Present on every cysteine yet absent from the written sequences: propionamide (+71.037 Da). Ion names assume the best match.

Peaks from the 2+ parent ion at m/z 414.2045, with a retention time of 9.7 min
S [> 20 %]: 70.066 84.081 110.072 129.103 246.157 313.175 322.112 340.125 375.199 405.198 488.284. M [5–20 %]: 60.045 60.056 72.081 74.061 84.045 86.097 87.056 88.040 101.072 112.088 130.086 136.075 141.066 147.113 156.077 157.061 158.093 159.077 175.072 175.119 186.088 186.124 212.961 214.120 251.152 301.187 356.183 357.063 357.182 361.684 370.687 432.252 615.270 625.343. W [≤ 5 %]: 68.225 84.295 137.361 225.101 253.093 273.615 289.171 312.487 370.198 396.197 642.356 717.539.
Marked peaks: 175.119 -> y1; 246.157 -> y2; 375.199 -> y3; 488.284 -> y4; 625.343 -> y5; 313.175 -> y5²⁺; 370.687 -> y6²⁺; 340.125 -> b3; 158.093 -> y1-NH3; 361.684 -> y6-H2O²⁺; 322.112 -> b3-H2O; 60.045 -> a1; 175.072 -> a2; 405.198 -> precursor-H2O²⁺; 251.152 -> internal-HL; 253.093 -> internal-DH; 84.045 -> imm. E-H2O; 86.097 -> imm. L/I; 88.040 -> imm. D; 110.072 -> imm. H; 112.088 -> imm. R-NH3
Putative peptide: SDHLEAR
Certainty: 99%
Alternative assignments: none
Mods: none
Elemental formula: C33H54N12O13
Calculated mass: 826.3933 Da
Precursor mass error: +1.3 ppm
Share of listed intensity explained: 61%
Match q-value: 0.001
Species: Bos taurus
Specificity: one end was not made by the enzyme
Order not shown by the fragments: none

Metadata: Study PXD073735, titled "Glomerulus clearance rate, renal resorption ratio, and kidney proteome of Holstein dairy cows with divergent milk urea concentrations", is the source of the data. Material from Bos taurus was analysed. Sample conditions: strain: German Holstein; material: kidney cortex and medulla; medium: total mixed ration, 15% crude protein. Proteolytic enzyme: trypsin. Measurements were performed with Q Exactive HF as the instrument.